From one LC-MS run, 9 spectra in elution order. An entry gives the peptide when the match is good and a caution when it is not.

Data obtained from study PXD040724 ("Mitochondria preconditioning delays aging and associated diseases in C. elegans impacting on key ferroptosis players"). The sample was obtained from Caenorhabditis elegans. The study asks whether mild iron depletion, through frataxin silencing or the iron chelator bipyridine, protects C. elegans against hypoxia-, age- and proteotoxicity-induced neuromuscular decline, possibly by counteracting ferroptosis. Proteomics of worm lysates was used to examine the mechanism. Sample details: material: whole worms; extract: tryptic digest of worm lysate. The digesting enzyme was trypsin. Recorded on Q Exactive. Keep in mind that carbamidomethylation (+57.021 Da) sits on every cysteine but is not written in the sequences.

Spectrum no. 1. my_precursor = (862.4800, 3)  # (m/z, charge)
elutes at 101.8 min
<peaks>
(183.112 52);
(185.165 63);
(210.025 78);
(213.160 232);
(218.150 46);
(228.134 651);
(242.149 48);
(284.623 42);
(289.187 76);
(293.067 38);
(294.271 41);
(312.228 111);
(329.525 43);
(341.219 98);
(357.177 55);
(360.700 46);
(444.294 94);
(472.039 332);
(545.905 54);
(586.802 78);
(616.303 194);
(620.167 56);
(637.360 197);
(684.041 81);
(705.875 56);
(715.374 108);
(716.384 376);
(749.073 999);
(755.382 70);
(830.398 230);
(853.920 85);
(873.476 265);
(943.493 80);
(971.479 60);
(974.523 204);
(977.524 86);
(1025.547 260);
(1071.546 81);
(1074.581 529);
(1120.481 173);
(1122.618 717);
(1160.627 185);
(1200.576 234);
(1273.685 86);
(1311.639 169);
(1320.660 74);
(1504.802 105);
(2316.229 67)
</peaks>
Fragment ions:
| m/z | ion |
|---|---|
| 444.294 | y4+ |
| 873.476 | y8+ |
| 974.523 | y9+ +T |
| 1160.627 | y11+ +SV |
| 637.360 | y12++ +I |
| 1025.547 | y19++ |
| 228.134 | b2+ +IN |
| 341.219 | b3+ +I |
Call: INIPPPHVTNEVISVTGEKDGVLR at M+1
ID confidence: strong, 90%
Explained intensity: 24%; Protein match: K Homology domain-containing protein (vgln-1, Q17832)

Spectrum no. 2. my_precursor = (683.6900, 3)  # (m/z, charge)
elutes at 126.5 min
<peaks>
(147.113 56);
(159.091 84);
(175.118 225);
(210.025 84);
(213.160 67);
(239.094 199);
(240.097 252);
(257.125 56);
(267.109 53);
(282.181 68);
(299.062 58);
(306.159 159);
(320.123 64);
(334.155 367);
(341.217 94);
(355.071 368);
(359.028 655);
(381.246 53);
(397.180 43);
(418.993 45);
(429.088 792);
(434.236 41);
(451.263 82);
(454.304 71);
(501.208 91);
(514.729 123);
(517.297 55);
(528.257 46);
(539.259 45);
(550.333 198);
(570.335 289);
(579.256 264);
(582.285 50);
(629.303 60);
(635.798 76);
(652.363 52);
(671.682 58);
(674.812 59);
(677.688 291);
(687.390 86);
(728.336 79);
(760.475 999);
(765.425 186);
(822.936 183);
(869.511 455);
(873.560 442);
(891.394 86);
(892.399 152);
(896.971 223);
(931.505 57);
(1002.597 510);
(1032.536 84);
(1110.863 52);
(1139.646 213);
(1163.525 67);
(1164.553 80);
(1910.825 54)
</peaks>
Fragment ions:
| m/z | ion |
|---|---|
| 175.118 | y1+ +R |
| 451.263 | y3+ +YI |
| 550.333 | y4+ +V |
| 760.475 | y6+ +PL |
| 873.560 | y7+ +L |
| 1002.597 | y8+ +E |
| 1139.646 | y9+ +H |
| 570.335 | y9++ |
| 687.390 | y11++ +AY |
| 765.425 | y13++ +GV |
| 822.936 | y14++ +D |
| 257.125 | b2+ +QQ |
| 434.236 | y3-NH3+ |
| 240.097 | b2-NH3+ |
| 501.208 | b4-H2O+ |
| 728.336 | b7-H2O+ |
| 891.394 | b8-H2O+ |
| 892.399 | b8-NH3+ |
| 514.729 | b9-H2O++ |
| 579.256 | b10-H2O++ |
| 635.798 | b11-H2O++ |
| 677.688 | parent-NH3+++ |
| 213.160 | internal-LV |
| 267.109 | internal-HE |
| 320.123 | internal-FDG |
Call: QQFDGVAYHELPLVYIR at M+1
ID confidence: very strong, 99%
Explained intensity: 52%; Protein match: Ribosomal protein S11 (mrps-11, Q23155)

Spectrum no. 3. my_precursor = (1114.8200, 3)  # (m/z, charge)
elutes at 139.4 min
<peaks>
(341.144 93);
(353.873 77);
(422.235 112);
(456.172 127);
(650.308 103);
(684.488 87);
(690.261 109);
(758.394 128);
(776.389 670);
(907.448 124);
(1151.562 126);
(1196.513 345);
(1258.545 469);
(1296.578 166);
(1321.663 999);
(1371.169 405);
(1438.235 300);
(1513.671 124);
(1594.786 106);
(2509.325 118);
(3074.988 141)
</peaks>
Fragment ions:
| m/z | ion |
|---|---|
| 422.235 | y3+ +FQK |
| 776.389 | y7+ |
| 907.448 | y8+ +M |
| 1196.513 | y10+ +CE |
| 1258.545 | b11+ |
| 758.394 | y7-H2O+ |
| 341.144 | internal-PDQ |
| 456.172 | internal-PDQD |
Call: MM(+15.99)DIDSEHLGIPDQDYAVVCEMPAGEFQK at M+1
ID confidence: very weak, 30%
Alternatives: M(+15.99)MDIDSEHLGIPDQDYAVVCEMPAGEFQK at M+1 (very weak, 25%)

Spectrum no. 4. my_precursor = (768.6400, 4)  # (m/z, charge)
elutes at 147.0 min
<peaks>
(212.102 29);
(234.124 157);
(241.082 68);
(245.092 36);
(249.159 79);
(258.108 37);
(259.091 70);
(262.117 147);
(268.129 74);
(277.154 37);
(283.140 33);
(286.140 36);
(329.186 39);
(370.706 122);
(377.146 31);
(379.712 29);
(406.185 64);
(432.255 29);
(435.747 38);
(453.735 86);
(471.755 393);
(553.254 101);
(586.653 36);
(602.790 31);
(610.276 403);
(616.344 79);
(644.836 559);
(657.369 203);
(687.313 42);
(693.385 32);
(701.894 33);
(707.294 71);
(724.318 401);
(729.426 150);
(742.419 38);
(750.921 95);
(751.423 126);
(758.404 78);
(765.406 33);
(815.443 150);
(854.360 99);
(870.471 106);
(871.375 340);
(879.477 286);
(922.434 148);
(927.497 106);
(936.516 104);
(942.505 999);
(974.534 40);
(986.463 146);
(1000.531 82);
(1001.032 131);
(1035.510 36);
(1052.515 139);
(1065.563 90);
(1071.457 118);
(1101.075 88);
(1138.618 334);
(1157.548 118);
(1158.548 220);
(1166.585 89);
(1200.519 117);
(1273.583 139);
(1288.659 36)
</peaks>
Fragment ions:
| m/z | ion |
|---|---|
| 406.185 | y3+ +CAR |
| 553.254 | y4+ +F |
| 610.276 | y5+ +G |
| 724.318 | y6+ +N |
| 871.375 | y7+ +F |
| 1071.457 | y9+ +EA |
| 1200.519 | y10+ +E |
| 616.344 | b5+ |
| 729.426 | b6+ +I |
| 750.921 | b13++ |
| 815.443 | b14++ +Q(+0.98) |
| 936.516 | b16++ +EI |
| 1001.032 | b17++ +E |
| 1065.563 | b18++ +E |
| 1101.075 | b19++ +A |
| 707.294 | y6-NH3+ |
| 854.360 | y7-NH3+ |
| 742.419 | b13-NH3++ |
| 927.497 | b16-H2O++ |
| 751.423 | b13++ M+1 |
Call: KPNYLIVDKQTTVQ(+0.98)EIEEAFNGFCAR
ID confidence: weak, 55%
Alternatives: KPNYLIVDKQ(+0.98)TTVQEIEEAFNGFCAR (very weak, 20%); KPNYLIVDKQTTVQEIEEAFNGFCAR at M+1 (very weak, 10%)
Protein match: Probable V-type proton ATPase subunit F (vha-9, Q23680)

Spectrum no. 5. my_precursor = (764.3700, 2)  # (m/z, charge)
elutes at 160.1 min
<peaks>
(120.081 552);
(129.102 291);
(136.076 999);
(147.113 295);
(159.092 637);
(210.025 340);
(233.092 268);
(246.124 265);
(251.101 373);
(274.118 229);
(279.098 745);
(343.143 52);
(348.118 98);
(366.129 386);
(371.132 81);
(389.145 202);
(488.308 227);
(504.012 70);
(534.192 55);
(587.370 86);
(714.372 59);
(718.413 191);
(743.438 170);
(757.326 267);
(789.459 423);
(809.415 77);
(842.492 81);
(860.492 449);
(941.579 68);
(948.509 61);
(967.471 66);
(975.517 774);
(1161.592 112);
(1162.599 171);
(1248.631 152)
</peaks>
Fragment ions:
| m/z | ion |
|---|---|
| 147.113 | y1+ +K |
| 488.308 | y4+ +DLL |
| 587.370 | y5+ +V |
| 718.413 | y6+ +M |
| 789.459 | y7+ +A |
| 860.492 | y8+ +A |
| 975.517 | y9+ +D |
| 1161.592 | y10+ +W |
| 1248.631 | y11+ +S |
| 279.098 | b2+ +YD |
| 366.129 | b3+ +S |
| 129.102 | y1-H2O+ |
| 348.118 | b3-H2O+ |
| 534.192 | b4-H2O+ |
| 251.101 | a2+ |
| 246.124 | internal-SW-CO |
| 274.118 | internal-SW |
| 371.132 | internal-DSW-H2O |
| 389.145 | internal-DSW |
| 136.076 | Imm-Y |
| 159.092 | Imm-W |
| 1162.599 | y10+ M+1 |
Call: YDSWDAAMVDLLK at M+1
ID confidence: very strong, 99%
Explained intensity: 77%; Protein match: C-type LECtin (hrg-11.2, Q19853)

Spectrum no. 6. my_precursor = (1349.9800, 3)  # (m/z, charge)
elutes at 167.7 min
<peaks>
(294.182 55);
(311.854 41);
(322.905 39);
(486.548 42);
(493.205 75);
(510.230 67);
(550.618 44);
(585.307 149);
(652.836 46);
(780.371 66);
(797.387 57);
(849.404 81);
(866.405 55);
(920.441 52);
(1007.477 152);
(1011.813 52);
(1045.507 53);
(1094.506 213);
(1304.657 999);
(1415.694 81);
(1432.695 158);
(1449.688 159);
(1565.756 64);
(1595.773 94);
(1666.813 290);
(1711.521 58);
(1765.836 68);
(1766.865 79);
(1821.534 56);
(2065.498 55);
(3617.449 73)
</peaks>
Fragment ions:
| m/z | ion |
|---|---|
| 294.182 | y2+ +FK |
| 585.307 | y4+ +YQ |
| 849.404 | y6+ +TY |
| 920.441 | y7+ +A |
| 1007.477 | y8+ +S |
| 1094.506 | y9+ +S |
| 1304.657 | y11+ +PL |
| 652.836 | y11++ |
| 1432.695 | y12+ +Q |
| 1595.773 | y13+ +Y |
| 1666.813 | y14+ +A |
| 797.387 | b10+ |
| 1045.507 | b12+ +FT |
| 1449.688 | b16+ |
| 1766.865 | b19+ +DTT |
| 1415.694 | y12-NH3+ |
| 510.230 | b6-NH3+ |
| 780.371 | b10-NH3+ |
Call: GAANNVGGGVFTYGAIDTTNCGALVAYQPLSSATYYQFK at M+1
ID confidence: moderate, 75%
Alternatives: GAANNVGGGVFTYGAIDTTN(+0.98)CGALVAYQPLSSATYYQFK (very weak, 15%)
Protein match: Aspartic protease 6 (asp-6, O01530)

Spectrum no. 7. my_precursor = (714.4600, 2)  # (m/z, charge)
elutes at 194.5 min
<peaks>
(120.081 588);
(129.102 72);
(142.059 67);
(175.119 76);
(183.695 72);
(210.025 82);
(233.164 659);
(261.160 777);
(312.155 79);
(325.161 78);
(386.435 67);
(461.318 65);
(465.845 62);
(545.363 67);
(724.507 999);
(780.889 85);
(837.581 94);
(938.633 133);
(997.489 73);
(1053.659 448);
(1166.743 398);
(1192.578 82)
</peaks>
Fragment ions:
| m/z | ion |
|---|---|
| 175.119 | y1+ +R |
| 724.507 | y6+ |
| 837.581 | y7+ +L |
| 938.633 | y8+ +T |
| 1053.659 | y9+ +D |
| 1166.743 | y10+ +I |
| 261.160 | b2+ +FL |
| 461.318 | y8-NH3++ |
| 233.164 | a2+ |
| 120.081 | Imm-F |
Call: FLIDTLPILLIR at M+1
ID confidence: very strong, 99%
Explained intensity: 83%; Protein match: Signal recognition particle 14 kDa protein (CELE_F25G6.9, O16928)

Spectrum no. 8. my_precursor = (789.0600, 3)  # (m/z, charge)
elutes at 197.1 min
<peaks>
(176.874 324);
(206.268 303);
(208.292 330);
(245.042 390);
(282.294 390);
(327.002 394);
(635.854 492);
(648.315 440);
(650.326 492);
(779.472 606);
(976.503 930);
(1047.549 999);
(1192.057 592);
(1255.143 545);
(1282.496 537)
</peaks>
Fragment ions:
| m/z | ion |
|---|---|
| 976.503 | y10+ |
| 1047.549 | y11+ +A |
Call: WDTCAVEAVLTAAGGTLTDISGR at M+1
ID confidence: weak, 60%

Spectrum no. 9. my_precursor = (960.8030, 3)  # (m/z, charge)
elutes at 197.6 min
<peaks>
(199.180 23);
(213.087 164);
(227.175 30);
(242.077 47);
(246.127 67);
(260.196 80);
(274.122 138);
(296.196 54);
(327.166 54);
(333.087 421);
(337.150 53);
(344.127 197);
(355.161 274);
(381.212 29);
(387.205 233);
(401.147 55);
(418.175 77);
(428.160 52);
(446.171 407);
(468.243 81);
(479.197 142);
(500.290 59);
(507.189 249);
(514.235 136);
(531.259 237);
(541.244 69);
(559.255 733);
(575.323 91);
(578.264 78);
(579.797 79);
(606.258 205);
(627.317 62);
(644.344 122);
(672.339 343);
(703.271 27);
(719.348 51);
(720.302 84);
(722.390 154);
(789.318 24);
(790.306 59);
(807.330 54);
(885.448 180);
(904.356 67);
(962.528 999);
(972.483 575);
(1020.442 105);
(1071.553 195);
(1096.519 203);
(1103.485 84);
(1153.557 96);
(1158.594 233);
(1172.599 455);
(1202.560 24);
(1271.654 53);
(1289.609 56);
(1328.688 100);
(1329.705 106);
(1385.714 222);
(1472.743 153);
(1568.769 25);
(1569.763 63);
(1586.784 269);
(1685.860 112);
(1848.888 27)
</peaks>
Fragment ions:
| m/z | ion |
|---|---|
| 260.196 | y2+ +LK |
| 575.323 | y4+ +EW |
| 722.390 | y5+ +F |
| 885.448 | y6+ +Y |
| 972.483 | y7+ +S |
| 1071.553 | y8+ +V |
| 1172.599 | y9+ +T |
| 1328.688 | y11+ +GV |
| 1385.714 | y12+ +G |
| 1472.743 | y13+ +S |
| 1586.784 | y14+ +N |
| 1685.860 | y15+ +V |
| 333.087 | b3+ +GDC |
| 446.171 | b4+ +L |
| 559.255 | b5+ +I |
| 672.339 | b6+ +I |
| 1568.769 | y14-H2O+ |
| 1569.763 | y14-NH3+ |
| 428.160 | b4-H2O+ |
| 541.244 | b5-H2O+ |
| 418.175 | a4+ |
| 531.259 | a5+ |
| 644.344 | a6+ |
| 199.180 | internal-LI-CO |
| 213.087 | internal-PD |
| 227.175 | internal-LI |
| 246.127 | internal-CL-CO |
| 274.122 | internal-CL |
| 387.205 | internal-CLI |
| 500.290 | internal-CLII |
Call: GDCLIIPDM(+15.99)YVNSGGVTVSYFEWLK at M+1
ID confidence: very strong, 98%
Explained intensity: 59%; Protein match: Glutamate dehydrogenase (gdh-1, Q23621)